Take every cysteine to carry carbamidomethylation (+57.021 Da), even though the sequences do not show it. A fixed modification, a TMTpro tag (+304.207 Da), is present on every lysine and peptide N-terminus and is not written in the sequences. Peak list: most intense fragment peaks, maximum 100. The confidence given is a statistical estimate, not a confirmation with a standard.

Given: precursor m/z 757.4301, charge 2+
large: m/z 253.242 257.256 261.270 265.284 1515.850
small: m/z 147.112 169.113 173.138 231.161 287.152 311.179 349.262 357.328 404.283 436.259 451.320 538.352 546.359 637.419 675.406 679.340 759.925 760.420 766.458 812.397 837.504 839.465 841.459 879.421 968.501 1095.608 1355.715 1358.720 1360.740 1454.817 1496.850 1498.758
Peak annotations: y1 +K at 451.32, y4 +CEV at 839.47, y5 +E at 968.50, b1 +V at 404.28, b3 +AA at 546.36, b4 +E at 675.41
Best match: VAAECEVK
P(correct): 55%
Alternatives: none close

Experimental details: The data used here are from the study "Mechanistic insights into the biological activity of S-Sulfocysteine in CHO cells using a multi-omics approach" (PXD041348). The sample is from Cricetulus griseus. Protease: trypsin. Spectrometer: timsTOF Pro.